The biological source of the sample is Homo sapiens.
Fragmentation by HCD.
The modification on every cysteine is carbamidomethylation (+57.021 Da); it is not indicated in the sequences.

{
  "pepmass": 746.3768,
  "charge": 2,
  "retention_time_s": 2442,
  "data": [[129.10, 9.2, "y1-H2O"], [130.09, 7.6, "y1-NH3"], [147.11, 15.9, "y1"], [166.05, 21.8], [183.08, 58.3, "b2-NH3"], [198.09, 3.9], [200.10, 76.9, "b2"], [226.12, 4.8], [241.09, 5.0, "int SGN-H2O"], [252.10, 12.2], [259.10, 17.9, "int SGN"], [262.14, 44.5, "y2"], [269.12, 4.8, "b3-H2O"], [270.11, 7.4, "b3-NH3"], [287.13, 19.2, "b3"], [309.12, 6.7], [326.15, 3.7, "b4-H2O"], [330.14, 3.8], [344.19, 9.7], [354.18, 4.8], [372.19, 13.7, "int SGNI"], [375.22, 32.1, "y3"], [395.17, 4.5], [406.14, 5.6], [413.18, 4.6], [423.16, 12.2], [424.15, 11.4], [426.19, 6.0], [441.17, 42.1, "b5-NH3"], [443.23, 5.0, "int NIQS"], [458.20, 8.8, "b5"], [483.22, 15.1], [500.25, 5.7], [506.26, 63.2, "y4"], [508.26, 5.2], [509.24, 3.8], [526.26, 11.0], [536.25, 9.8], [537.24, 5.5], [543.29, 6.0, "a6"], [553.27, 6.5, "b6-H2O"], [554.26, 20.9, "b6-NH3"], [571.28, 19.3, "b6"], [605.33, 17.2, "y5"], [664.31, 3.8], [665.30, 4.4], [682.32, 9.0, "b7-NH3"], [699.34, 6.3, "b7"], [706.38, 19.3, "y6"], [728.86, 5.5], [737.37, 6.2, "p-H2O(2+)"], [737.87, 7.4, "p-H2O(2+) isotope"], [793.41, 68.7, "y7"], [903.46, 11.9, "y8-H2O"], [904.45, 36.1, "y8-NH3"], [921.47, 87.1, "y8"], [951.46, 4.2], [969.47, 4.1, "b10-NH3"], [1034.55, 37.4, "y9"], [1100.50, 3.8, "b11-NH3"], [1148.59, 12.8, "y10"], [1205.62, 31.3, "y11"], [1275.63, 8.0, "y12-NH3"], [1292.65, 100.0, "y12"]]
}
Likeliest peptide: AQSGNIQSTVMLDK [0.99]
Modifications: none | Elemental formula: C61H106N18O23S | Calculated monoisotopic mass: 1490.7399 Da | Mass error: -0.6 ppm | Intensity explained: 84% | Backbone bonds with an ion: 12 of 13 | Source protein: Signal transducer and activator of transcription 1-alpha/beta (STAT1, P42224) | Organism: Homo sapiens | Neutral mass: 1490.739 Da | Stretches of unproven order: A1-Q2